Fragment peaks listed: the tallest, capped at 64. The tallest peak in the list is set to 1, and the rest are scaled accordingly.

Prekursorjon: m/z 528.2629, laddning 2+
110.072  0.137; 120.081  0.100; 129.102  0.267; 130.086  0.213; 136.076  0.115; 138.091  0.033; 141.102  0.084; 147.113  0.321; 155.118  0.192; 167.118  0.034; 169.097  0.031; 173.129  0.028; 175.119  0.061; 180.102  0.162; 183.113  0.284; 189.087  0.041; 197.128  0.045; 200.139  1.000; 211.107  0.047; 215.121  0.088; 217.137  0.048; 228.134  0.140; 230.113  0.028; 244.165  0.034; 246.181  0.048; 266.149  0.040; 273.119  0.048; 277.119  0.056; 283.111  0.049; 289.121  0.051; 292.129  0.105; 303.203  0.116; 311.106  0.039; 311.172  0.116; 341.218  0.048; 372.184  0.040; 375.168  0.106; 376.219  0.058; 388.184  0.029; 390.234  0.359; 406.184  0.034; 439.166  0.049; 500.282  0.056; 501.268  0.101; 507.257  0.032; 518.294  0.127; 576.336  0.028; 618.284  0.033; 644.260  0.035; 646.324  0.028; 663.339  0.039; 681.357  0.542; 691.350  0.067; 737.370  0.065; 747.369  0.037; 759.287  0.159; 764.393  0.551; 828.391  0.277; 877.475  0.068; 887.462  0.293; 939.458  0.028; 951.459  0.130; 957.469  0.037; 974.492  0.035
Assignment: NLM[+15.9949]YQSGVK
ID confidence: 99%
Elemental formula: C45H74N12O15S | Precursor mass error: -0.5 ppm | Matched intensity: 64% | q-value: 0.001 | Observed mass: 1054.511 Da | Stretches of unproven order: N1-L2
Ion assignments: y_1 (147.113), y_2 (246.181), y_3 (303.203), y_4 (390.234), y_5 (518.294), y_6 (681.357), y_7 (828.391), b_2 (228.134), b_3 (375.168), y_1-H2O (129.102), y_1-NH3 (130.086), y_5-H2O (500.282), y_5-NH3 (501.268), y_7-CH4SO (764.393), y_7-NH3^2+ (406.184), y_8-CH4SO (877.475), b_2-NH3 (211.107), b_3-CH4SO (311.172), a_2 (200.139), int QSG (273.119), int M[+15.9949]Y-CO (283.111), int YQ (292.129), int M[+15.9949]Y (311.106), int M[+15.9949]YQ (439.166), Imm-Y (136.076)

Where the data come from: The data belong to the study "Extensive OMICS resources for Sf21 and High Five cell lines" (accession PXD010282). The study's record names Spodoptera frugiperda and Trichoplusia ni. Recorded for this sample: strain: Sf21; material: cells; extract: tryptic peptides, high pH reversed-phase prefractionated; method: MaxQuant Andromeda peak list, HCD FTMS. Proteins were cut into peptides with trypsin. The software merged each recognised isotope cluster into one peak at charge 1.